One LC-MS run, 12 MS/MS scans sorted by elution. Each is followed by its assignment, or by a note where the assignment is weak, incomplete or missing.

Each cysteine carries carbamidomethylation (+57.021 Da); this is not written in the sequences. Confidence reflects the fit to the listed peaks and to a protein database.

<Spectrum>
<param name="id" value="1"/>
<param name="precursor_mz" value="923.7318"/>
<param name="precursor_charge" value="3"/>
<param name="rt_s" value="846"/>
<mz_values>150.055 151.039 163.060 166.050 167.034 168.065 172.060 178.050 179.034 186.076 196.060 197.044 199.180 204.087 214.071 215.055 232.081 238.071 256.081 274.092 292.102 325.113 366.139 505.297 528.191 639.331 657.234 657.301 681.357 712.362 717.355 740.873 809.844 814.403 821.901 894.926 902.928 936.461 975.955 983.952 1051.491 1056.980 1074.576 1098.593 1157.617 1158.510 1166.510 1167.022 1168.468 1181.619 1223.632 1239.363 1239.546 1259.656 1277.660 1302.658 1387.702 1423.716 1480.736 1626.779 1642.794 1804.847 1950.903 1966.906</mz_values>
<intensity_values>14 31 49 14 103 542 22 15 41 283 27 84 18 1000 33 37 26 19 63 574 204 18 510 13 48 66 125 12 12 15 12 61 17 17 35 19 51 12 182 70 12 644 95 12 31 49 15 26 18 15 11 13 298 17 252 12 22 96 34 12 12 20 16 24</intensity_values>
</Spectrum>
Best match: unassigned

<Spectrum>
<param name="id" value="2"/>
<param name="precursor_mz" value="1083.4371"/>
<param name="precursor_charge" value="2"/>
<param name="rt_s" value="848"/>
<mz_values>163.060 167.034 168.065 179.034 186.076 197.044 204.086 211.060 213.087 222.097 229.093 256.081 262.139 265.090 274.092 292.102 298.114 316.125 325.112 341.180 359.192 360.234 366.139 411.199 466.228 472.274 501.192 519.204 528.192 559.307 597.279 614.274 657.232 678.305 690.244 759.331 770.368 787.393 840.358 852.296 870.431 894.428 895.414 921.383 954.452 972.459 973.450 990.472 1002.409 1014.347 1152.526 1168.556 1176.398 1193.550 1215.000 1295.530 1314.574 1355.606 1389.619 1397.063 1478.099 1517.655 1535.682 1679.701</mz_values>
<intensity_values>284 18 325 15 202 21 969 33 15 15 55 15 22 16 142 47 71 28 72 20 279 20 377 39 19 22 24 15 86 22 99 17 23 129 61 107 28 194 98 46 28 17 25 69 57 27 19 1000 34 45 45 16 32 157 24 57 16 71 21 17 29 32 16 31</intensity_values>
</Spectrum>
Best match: NNSIPDK, glycosylated (about 1378 Da of glycan, composition uncertain)
Probability correct: 90%
Close rivals: none in contention
Assigned peaks: Y1 = 990.472, HexNAc oxonium = 204.086, HexHexNAc oxonium = 366.139, HexNAc-2H2O oxonium = 168.065, y3 = 359.192, HexNAc-H2O oxonium = 186.076, Y0 = 787.393, Y2 = 1193.550, Y3 2+ = 678.305, Y4 2+ = 759.331, Y2 2+ = 597.279, Y5 2+ = 840.358, Hex2HexNAc oxonium = 528.192, b3-H2O = 298.114, Y3 = 1355.606, b2 = 229.093, b4-H2O = 411.199, Y4 = 1517.655, Y5 = 1679.701, b3 = 316.125, y2 = 262.139, y4 = 472.274, y5 = 559.307, y3-H2O = 341.180, int PD = 213.087

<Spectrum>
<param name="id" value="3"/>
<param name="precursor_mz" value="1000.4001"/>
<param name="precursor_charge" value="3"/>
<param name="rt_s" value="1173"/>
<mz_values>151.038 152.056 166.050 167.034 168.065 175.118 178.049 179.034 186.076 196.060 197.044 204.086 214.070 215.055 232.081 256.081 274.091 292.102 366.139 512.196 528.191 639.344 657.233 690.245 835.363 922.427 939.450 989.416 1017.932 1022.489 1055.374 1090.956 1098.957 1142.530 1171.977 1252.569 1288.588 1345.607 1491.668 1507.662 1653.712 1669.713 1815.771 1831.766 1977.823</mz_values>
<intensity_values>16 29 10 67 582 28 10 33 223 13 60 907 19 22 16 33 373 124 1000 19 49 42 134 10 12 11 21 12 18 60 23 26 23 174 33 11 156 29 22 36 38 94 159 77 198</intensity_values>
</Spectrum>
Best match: AN(+2059.73)DTSYIR
Probability correct: 90%
Close rivals: none in contention
Calculated monoisotopic mass: 2998.1807 Da
Precursor error: -0.7 ppm
Cleavages seen: 2 of 7
Assigned peaks: HexHexNAc oxonium = 366.139, HexNAc oxonium = 204.086, HexNAc-2H2O oxonium = 168.065, NeuAc-H2O oxonium = 274.091, HexNAc-H2O oxonium = 186.076, Y1 = 1142.530, Y1+Fuc = 1288.588, HexHexNAcNeuAc oxonium = 657.233, NeuAc oxonium = 292.102, Y4 = 1669.713, Y5 = 1831.766, Hex2HexNAc oxonium = 528.191, y5 = 639.344, Y3 = 1507.662, Y2 = 1345.607, y1 = 175.118, Y2+Fuc = 1491.668, Y0 = 939.450, HexHexNAcFuc oxonium = 512.196, Y4 2+ = 835.363

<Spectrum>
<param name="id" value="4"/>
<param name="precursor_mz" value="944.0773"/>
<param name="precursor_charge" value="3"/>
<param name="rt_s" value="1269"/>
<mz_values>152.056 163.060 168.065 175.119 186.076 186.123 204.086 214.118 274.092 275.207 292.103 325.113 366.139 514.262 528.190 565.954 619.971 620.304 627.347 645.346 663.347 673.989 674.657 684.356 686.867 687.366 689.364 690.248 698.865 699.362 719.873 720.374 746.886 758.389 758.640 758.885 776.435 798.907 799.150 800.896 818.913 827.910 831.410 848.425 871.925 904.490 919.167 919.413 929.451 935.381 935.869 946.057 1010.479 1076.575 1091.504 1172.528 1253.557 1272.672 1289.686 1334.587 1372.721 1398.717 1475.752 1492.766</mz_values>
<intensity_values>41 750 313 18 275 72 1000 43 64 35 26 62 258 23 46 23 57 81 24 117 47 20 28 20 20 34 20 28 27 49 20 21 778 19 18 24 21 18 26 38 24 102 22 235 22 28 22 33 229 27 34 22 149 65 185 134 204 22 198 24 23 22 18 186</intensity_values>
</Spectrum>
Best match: NVTAQICIDKK with an N-glycan of about 1541 Da, composition not settled
Probability correct: 90%
Close rivals: none in contention
Assigned peaks: HexNAc oxonium = 204.086, Y1 2+ = 746.886, HexNAc-2H2O oxonium = 168.065, HexNAc-H2O oxonium = 186.076, HexHexNAc oxonium = 366.139, Y2 2+ = 848.425, Y3 2+ = 929.451, Y0 = 1289.686, Y1 = 1492.766, Y5 2+ = 1091.504, Y4 2+ = 1010.479, Y3 3+ isotope = 620.304, a2 = 186.123, y9 = 1076.575, Y3 3+ = 619.971, y5 = 663.347, Hex2HexNAc oxonium = 528.190, b2 = 214.118, y2 = 275.207, y7 = 904.490, b6 = 627.347, b5 = 514.262, Y2 3+ = 565.954, y6 = 776.435, Y4 3+ = 673.989

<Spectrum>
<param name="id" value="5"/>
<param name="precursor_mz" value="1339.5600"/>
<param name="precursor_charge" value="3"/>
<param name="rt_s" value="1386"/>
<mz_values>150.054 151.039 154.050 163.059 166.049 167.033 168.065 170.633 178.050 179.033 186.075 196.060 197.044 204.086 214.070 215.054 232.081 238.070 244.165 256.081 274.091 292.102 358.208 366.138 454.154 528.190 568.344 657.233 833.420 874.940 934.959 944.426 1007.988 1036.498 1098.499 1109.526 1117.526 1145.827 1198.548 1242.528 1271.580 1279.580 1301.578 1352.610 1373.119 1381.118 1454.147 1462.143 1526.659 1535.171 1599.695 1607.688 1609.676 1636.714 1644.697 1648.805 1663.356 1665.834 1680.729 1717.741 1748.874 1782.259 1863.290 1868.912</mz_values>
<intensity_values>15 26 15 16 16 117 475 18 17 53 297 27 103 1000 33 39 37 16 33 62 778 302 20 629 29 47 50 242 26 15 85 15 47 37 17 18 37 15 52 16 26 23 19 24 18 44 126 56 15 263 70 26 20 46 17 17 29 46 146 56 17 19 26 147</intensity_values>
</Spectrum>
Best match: VTGLN(+2350.83)CTTNHPINPK
Probability correct: 90%
Close rivals: none in contention
Calculated monoisotopic mass: 4015.6608 Da
Precursor error: -0.7 ppm
Cleavages seen: 3 of 14
Assigned peaks: HexNAc oxonium = 204.086, NeuAc-H2O oxonium = 274.091, HexHexNAc oxonium = 366.138, HexNAc-2H2O oxonium = 168.065, NeuAc oxonium = 292.102, HexNAc-H2O oxonium = 186.075, HexHexNAcNeuAc oxonium = 657.233, Y1 = 1868.912, Y1 2+ = 934.959, Y4 2+ = 1198.548, y5 = 568.344, Y1+Fuc 2+ = 1007.988, Hex2HexNAc oxonium = 528.190, Y0 = 1665.834, Y2 2+ = 1036.498, Y3 2+ = 1117.526, y2 = 244.165, Y0 2+ = 833.420, Y5 2+ = 1279.580, y3 = 358.208, Y2+Fuc 2+ = 1109.526, b10 = 1098.499, b9-NH3 = 944.426

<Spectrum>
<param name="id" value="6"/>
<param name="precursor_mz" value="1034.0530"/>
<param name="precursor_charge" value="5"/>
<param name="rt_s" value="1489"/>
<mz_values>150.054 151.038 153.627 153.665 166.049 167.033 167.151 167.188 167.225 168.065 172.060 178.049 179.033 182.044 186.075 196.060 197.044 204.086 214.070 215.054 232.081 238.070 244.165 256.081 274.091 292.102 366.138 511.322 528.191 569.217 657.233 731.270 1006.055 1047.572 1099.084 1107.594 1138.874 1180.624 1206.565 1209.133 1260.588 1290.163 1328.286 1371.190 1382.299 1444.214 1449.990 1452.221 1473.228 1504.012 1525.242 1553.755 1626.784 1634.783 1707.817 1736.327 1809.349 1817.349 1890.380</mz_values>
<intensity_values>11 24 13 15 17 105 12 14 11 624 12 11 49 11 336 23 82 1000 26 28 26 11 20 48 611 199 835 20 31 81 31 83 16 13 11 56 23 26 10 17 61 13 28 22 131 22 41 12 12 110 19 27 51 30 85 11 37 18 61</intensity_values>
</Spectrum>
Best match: not identified

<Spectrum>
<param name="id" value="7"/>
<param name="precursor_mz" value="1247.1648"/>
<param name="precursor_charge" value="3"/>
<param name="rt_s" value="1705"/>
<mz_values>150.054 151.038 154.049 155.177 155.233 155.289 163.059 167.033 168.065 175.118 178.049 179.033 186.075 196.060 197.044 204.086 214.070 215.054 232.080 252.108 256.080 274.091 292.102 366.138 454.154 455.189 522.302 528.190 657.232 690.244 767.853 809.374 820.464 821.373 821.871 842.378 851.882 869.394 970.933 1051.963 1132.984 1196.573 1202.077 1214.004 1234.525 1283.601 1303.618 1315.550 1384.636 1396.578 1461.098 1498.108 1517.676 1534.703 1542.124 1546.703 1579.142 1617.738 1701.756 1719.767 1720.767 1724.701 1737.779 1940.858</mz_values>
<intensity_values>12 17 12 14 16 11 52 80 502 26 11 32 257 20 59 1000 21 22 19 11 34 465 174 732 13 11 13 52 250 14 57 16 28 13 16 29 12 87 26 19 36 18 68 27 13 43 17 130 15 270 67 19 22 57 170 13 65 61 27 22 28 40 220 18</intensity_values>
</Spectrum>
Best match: N(+2204.77)HSCSEGQISIFR
Probability correct: 90%
Close rivals: none in contention
Calculated monoisotopic mass: 3738.4719 Da
Precursor error: +0.2 ppm
Cleavages seen: 5 of 12
Assigned peaks: HexNAc oxonium = 204.086, HexHexNAc oxonium = 366.138, HexNAc-2H2O oxonium = 168.065, NeuAc-H2O oxonium = 274.091, HexNAc-H2O oxonium = 186.075, HexHexNAcNeuAc oxonium = 657.232, Y1 = 1737.779, NeuAc oxonium = 292.102, Y1 2+ = 869.394, Y0 = 1534.703, Y0 2+ = 767.853, Hex2HexNAc oxonium = 528.190, y11 = 1283.601, Y4 2+ = 1132.984, y7 = 820.464, Y5 2+ = 1214.004, Y2 2+ = 970.933, y1 = 175.118, Y3 2+ = 1051.963, Y2 = 1940.858, y10 = 1196.573, y4 = 522.302, b2 = 252.108

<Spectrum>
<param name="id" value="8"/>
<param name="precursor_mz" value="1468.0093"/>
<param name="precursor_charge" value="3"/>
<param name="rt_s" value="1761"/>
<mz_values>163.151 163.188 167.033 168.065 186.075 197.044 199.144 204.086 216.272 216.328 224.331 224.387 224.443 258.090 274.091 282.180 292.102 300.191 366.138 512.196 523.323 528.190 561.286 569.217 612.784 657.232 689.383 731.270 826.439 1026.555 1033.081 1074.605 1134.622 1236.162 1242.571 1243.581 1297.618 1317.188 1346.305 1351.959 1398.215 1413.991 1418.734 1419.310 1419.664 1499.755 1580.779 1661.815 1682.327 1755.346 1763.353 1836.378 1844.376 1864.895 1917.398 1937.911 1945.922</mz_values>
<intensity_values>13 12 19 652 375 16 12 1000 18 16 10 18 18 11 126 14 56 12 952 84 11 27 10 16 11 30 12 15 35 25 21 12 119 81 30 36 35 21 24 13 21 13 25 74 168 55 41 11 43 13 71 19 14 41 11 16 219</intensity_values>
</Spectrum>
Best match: VVTVAALGTNISIHKDEIGK plus an N-glycan near 2337 Da; its composition is open
Probability correct: 90%
Close rivals: none in contention
Assigned peaks: HexNAc oxonium = 204.086, HexHexNAc oxonium = 366.138, HexNAc-2H2O oxonium = 168.065, HexNAc-H2O oxonium = 186.075, Y1 2+ = 1134.622, HexHexNAcFuc oxonium = 512.196, Y2 2+ = 1236.162, y7 = 826.439, Hex2HexNAc oxonium = 528.190, y9 = 1026.555, Y3 2+ = 1317.188, Y4 2+ = 1398.215, Y0 2+ = 1033.081, b3-H2O = 282.180, b3 = 300.191, y6 = 689.383, b2 = 199.144, b6-H2O = 523.323, y5 = 561.286

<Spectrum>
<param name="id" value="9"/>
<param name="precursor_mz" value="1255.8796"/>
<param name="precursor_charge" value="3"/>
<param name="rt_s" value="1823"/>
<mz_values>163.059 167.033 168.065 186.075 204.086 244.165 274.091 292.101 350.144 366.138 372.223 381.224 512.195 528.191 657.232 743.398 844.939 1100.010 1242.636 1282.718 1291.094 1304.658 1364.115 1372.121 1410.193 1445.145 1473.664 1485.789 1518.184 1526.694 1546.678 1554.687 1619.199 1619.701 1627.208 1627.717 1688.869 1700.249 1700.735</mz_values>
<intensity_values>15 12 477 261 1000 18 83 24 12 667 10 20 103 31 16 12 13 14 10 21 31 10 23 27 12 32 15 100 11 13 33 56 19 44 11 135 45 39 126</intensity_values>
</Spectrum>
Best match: AEFNITLIHPK plus an N-glycan near 2483 Da; its composition is open
Probability correct: 90%
Close rivals: none in contention
Assigned peaks: HexNAc oxonium = 204.086, HexHexNAc oxonium = 366.138, HexNAc-2H2O oxonium = 168.065, HexNAc-H2O oxonium = 186.075, HexHexNAcFuc oxonium = 512.195, Y1 = 1485.789, Y2 = 1688.869, Hex2HexNAc oxonium = 528.191, Y0 = 1282.718, y3 = 381.224, y2 = 244.165, Y2 2+ = 844.939, Y1 2+ = 743.398

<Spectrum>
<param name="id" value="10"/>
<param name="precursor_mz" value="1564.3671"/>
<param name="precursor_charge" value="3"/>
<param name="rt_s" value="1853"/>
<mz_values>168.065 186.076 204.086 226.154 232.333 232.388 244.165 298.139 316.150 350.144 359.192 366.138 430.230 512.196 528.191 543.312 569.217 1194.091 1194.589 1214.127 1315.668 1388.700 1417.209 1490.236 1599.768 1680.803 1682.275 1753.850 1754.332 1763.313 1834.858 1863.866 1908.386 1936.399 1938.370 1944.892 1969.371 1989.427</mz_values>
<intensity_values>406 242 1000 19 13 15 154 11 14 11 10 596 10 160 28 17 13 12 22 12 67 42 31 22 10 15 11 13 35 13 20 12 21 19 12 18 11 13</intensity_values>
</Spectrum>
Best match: LDSLVAQQLQSKNECGILADPK, glycosylated (about 2264 Da of glycan, composition uncertain)
Probability correct: 90%
Close rivals: none in contention
Assigned peaks: HexNAc oxonium = 204.086, HexHexNAc oxonium = 366.138, HexNAc-2H2O oxonium = 168.065, HexNAc-H2O oxonium = 186.076, HexHexNAcFuc oxonium = 512.196, y2 = 244.165, Y1 2+ = 1315.668, Y1+Fuc 2+ = 1388.700, Y2 2+ = 1417.209, Hex2HexNAc oxonium = 528.191, Y2+Fuc 2+ = 1490.236, y2-H2O = 226.154, y5 = 543.312, b3 = 316.150, b16-H2O = 1753.850, Y0 2+ = 1214.127, b3-H2O = 298.139, y4 = 430.230, y3 = 359.192

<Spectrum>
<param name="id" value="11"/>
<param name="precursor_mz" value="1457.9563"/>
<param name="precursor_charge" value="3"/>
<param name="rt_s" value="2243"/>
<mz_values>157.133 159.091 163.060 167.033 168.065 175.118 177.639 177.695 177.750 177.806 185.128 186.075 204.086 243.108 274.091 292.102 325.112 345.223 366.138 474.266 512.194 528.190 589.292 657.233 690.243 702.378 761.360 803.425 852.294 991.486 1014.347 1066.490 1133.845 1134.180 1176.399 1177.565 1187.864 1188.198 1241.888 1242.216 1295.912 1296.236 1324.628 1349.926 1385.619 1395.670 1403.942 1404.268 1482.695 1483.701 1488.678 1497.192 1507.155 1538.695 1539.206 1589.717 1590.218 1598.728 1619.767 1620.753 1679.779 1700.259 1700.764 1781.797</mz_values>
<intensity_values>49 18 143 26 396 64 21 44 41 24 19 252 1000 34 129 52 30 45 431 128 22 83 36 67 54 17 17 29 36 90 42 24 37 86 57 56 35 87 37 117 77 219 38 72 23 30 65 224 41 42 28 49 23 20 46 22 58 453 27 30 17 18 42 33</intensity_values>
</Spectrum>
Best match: AINQGNYGWQAGNHSAFWGMTLDEGIR with an N-glycan of about 1378 Da, composition not settled
Probability correct: 90%
Close rivals: none in contention
Assigned peaks: HexNAc oxonium = 204.086, HexHexNAc oxonium = 366.138, HexNAc-2H2O oxonium = 168.065, HexNAc-H2O oxonium = 186.075, Y5 3+ isotope = 1296.236, y4 = 474.266, Y4 3+ isotope = 1242.216, y9 = 991.486, Y3 3+ isotope = 1188.198, Y2 3+ isotope = 1134.180, Hex2HexNAc oxonium = 528.190, Y5 3+ = 1295.912, y1 = 175.118, y10 = 1177.565, a2 = 157.133, Y0 2+ = 1497.192, y3 = 345.223, Y2 2+ isotope = 1700.764, y13 isotope = 1483.701, y13 = 1482.695, y11 = 1324.628, Y2 3+ = 1133.845, Y4 3+ = 1241.888, y5 = 589.292, Y3 3+ = 1187.864, int NQ = 243.108, y12 = 1395.670, y7 = 803.425, y14 = 1619.767, b2 = 185.128, Y2 2+ = 1700.259, imm. W = 159.091, b7 = 761.360, y6 = 702.378

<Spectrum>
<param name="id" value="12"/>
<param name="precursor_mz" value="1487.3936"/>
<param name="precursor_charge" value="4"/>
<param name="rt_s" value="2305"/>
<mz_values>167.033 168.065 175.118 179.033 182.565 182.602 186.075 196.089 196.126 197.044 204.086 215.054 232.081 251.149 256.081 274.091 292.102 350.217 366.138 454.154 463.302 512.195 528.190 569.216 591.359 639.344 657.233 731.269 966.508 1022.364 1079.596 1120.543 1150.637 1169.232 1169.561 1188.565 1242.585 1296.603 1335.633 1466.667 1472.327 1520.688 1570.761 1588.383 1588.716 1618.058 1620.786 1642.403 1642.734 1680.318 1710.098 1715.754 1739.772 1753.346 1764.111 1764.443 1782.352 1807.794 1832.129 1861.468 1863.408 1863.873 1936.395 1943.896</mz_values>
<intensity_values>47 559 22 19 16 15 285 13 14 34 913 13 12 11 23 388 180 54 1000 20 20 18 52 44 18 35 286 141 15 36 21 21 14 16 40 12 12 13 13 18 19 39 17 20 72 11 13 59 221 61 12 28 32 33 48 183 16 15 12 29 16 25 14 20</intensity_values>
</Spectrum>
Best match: VIHLQFNNIASITDDTFCKAN(+2790.00)DTSYIR
Probability correct: 90%
Close rivals: none in contention
Calculated monoisotopic mass: 5945.5339 Da
Precursor error: +1.9 ppm
Cleavages seen: 8 of 26
Assigned peaks: HexHexNAc oxonium = 366.138, HexNAc oxonium = 204.086, HexNAc-2H2O oxonium = 168.065, NeuAc-H2O oxonium = 274.091, HexHexNAcNeuAc oxonium = 657.233, HexNAc-H2O oxonium = 186.075, NeuAc oxonium = 292.102, Y1 2+ = 1680.318, b3 = 350.217, Hex2HexNAc oxonium = 528.190, Y1+Fuc 3+ isotope = 1169.561, y5 = 639.344, Y1+Fuc 2+ = 1753.346, y1 = 175.118, b9 = 1079.596, Y1 3+ = 1120.543, b4 = 463.302, Y4 2+ = 1943.896, b5 = 591.359, HexHexNAcFuc oxonium = 512.195, Y1+Fuc 3+ = 1169.232, b8 = 966.508, b10 = 1150.637, int IH = 251.149

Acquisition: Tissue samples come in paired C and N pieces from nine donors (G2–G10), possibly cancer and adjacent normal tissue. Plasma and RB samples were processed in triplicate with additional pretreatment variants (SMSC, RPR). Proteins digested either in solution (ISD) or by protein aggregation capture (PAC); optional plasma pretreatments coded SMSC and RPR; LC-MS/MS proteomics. Protein digestion was performed with trypsin. Fragmentation | HCD.